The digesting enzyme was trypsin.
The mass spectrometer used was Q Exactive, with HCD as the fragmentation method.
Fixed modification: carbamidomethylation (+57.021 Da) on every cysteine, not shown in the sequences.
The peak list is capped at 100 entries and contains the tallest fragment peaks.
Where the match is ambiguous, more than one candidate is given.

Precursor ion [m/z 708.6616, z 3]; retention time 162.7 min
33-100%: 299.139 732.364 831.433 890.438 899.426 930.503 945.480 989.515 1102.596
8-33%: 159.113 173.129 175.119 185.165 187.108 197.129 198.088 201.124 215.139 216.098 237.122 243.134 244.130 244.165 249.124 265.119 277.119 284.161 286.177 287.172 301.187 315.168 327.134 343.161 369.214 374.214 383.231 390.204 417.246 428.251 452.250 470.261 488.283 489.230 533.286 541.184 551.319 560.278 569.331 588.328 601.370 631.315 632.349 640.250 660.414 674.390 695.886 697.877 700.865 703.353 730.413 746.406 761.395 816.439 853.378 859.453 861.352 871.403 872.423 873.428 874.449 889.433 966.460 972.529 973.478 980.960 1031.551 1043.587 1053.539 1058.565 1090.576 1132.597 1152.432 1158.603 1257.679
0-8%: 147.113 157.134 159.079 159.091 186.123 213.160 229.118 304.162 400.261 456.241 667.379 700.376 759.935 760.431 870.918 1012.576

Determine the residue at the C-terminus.
Arginine, i.e. R.

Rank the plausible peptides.
YYGGCEHVDAIEELAIER
Confidence in the match: very strong
Close rivals: n/a

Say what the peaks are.
175.119  y1
299.139  a2
301.187  y5++
304.162  y2
327.134  b2
417.246  y3
488.283  y4
601.370  y5
697.877  y12++
730.413  y6
859.453  y7
870.918  y15++
899.426  y16++
972.529  y8
980.960  y17++
1043.587  y9
1152.432  b10
1158.603  y10
1257.679  y11

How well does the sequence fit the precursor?
With a calculated m/z of 708.6616, the error comes to 0.0 ppm.

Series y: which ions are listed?
y1, y2, y3, y4, y5, y6, y7, y8, y9, y10, y11, y12, y15, y16 and y17.